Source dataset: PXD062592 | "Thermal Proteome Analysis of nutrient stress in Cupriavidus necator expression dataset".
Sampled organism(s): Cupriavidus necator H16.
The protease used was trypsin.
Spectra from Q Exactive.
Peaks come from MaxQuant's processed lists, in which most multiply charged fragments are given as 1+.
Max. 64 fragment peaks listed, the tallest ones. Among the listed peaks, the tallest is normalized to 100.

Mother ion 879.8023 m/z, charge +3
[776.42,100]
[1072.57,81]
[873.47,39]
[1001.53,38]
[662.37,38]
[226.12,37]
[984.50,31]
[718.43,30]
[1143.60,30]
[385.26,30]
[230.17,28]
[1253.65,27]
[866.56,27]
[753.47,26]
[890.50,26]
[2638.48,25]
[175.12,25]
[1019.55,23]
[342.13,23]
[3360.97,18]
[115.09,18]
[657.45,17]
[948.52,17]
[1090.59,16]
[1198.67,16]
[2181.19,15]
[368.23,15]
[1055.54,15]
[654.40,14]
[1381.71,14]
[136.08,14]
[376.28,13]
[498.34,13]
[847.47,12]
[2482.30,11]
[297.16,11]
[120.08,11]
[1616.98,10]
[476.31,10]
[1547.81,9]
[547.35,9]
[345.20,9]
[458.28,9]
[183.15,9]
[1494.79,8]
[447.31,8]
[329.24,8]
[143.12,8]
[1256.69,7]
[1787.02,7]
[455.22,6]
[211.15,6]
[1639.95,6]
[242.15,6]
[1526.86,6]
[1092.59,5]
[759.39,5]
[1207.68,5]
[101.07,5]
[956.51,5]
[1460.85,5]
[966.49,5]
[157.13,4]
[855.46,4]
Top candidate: (tmt)-VFADNPQAALQYAATEGYLPLR - high
Molecular formula: C118[13C]4H186N29[15N]O35
Monoisotopic mass: 2636.3801 Da
Precursor mass error: +1.9 ppm
Share of listed intensity explained: 69%
Bonds covered: 19 of 21
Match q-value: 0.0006
Species: Cupriavidus necator
Observed mass: 2636.385 Da
Fragment assignments:
  175.12 y1
  385.26 y3
  498.34 y4
  718.43 y6
  847.47 y7
  948.52 y8
  1019.55 y9
  1090.59 y10
  1253.65 y11
  1381.71 y12
  1494.79 y13
  329.24 b1
  476.31 b2
  547.35 b3
  662.37 b4
  776.42 b5
  873.47 b6
  1001.53 b7
  1072.57 b8
  1143.60 b9
  1256.69 b10
  1547.81 b12
  368.23 y3-NH3
  759.39 b5-NH3
  855.46 b6-H2O
  984.50 b7-NH3
  1055.54 b8-NH3
  183.15 LP-CO internal
  211.15 LP internal
  226.12 PQ internal
  242.15 LQ internal
  297.16 PQA internal
  101.07 immonium Q
  120.08 immonium F
  136.08 immonium Y
  230.17 intact tag